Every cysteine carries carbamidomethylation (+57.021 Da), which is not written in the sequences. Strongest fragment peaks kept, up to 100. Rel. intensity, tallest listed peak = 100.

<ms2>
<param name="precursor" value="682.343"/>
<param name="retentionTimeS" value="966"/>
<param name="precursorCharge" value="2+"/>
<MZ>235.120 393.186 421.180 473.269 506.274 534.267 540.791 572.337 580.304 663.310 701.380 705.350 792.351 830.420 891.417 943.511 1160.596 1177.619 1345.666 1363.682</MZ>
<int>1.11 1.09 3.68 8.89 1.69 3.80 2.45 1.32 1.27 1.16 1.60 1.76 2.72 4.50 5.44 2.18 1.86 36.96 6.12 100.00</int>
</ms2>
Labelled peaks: 473.269 y4, 572.337 y5 +V, 701.380 y6 +E, 830.420 y7 +E, 943.511 y8 +I, 540.791 y9^2 +H, 1177.619 y10 +P, 421.180 b4, 534.267 b5 +I, 663.310 b6 +E, 792.351 b7 +E, 891.417 b8 +V, 1160.596 y10-17, 580.304 y10-18^2, 393.186 a4, 506.274 a5, 1363.682 parent, 235.120 int. PH, 705.350 int. PHIEEV
Candidate: GEPHIEEVPTQK [confident, 99%]
Monoisotopic mass: 1362.6779 Da
Intensity explained: 97%
Species: Akkermansia muciniphila
Termini: one end was not made by the enzyme
Order taken from the database: G1-E2, P9-K12

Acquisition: Organism(s): Akkermansia muciniphila ATCC BAA-835. Cell pellets lysed in 8 M urea, reduced, FASP alkylation and trypsin digestion, C18 ZipTip desalting; nanoElute C18 (25 cm Aurora) separation on a timsTOF Pro in positive DDA-PASEF mode; spectral counting (NSAF) quantification. Sample conditions: strain: ATCC BAA-835; treatment: monoculture; medium: BHI base medium; material: cell pellet; time: 24 h. Protein digestion was performed with trypsin. Spectra from timsTOF Pro.